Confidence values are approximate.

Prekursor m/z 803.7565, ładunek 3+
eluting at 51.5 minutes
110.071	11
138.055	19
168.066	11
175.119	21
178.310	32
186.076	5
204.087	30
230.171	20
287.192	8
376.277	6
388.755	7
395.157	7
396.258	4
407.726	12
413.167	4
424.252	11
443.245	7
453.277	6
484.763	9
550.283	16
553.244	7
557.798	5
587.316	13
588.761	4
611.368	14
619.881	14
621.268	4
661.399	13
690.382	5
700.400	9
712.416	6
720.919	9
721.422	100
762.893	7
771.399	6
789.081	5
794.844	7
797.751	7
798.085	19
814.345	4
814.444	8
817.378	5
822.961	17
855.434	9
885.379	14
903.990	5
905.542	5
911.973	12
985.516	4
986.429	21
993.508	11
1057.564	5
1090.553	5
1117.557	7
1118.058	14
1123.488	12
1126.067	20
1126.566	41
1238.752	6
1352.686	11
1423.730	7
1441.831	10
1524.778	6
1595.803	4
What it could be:
  [TMT6plex]-GHYLNATAGTC[Carbamidomethyl]EEMIK[TMT6plex]R (prob. 50%)
  [TMT6plex]-GHYLNATAGTC[Carbamidomethyl]EEMLK[TMT6plex]R (prob. 50%)
I/L variants: identical fragment masses.
Observed mass: 2408.248 Da
Ion assignments, assuming the first: [(175.119, "y1"), (230.171, "tag ion"), (798.085, "p-NH3^3"), (587.316, "b3"), (407.726, "b5^2"), (911.973, "y14^2"), (424.252, "b2"), (993.508, "y15^2"), (110.071, "immonium H"), (1352.686, "y9"), (484.763, "b7-H2O^2"), (700.400, "b4"), (855.434, "y13^2"), (814.444, "b5"), (287.192, "b1"), (762.893, "y11^2"), (443.245, "b6^2"), (388.755, "y4^2"), (1423.730, "y10"), (797.751, "p-H2O^3"), (453.277, "y5^2"), (1524.778, "y11"), (905.542, "y5"), (557.798, "b9^2"), (817.378, "b13^2"), (1057.564, "b8"), (396.258, "a2"), (1595.803, "y12")]

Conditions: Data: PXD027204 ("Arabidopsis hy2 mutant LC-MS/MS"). Taxon: Arabidopsis thaliana. The study asks how the phytochromobilin synthase gene HY2 takes part in the salt stress response of Arabidopsis. Seedlings of wild type (Col-4) and the hy2 mutant were treated with 200 mM NaCl or water (mock) for 5 h. Proteins were compared by TMT6-labelled quantitative proteomics with peptide pre-fractionation. Experimental condition: strain: Col-4; material: seedlings; genotype: wild type; medium: half-strength Murashige and Skoog, 1% sucrose, agar; fraction: 5. For digestion, trypsin was used. Note that the data were acquired on Orbitrap Fusion Lumos with HCD fragmentation.